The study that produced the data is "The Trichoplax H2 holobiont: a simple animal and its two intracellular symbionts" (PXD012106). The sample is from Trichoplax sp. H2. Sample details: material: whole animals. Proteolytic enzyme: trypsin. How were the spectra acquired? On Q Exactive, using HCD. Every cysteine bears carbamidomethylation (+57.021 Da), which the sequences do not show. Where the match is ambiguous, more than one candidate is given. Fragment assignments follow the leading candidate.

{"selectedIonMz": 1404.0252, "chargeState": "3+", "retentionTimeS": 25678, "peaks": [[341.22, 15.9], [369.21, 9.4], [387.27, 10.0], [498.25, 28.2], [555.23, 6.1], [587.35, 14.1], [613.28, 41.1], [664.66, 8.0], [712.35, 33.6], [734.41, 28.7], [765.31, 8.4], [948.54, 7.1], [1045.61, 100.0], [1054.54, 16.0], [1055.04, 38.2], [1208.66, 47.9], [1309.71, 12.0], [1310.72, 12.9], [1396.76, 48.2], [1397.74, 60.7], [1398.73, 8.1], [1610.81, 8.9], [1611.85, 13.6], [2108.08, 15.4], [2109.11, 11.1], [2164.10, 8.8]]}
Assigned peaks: 387.27 (y3); 587.35 (y5); 734.41 (y6); 948.54 (y8); 1045.61 (y9); 1208.66 (y10); 1309.71 (y11); 1396.76 (y12); 2108.08 (y19); 1054.54 (y19^2+); 341.22 (b3); 369.21 (internal PTGL); 498.25 (internal PTGLE); 613.28 (internal PTGLED); 1055.04 (y19^2+ isotope); 1310.72 (y11 isotope)
Plausible peptides:
1. NLIGVDYIGMGADYDGVSYVPTGLEDVSTYPTLFAELVR 0.90
Mods: none
Molecular formula: C191H289N43O62S
Cleavages seen: 10 of 38
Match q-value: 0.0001
Measured neutral mass: 4209.054 Da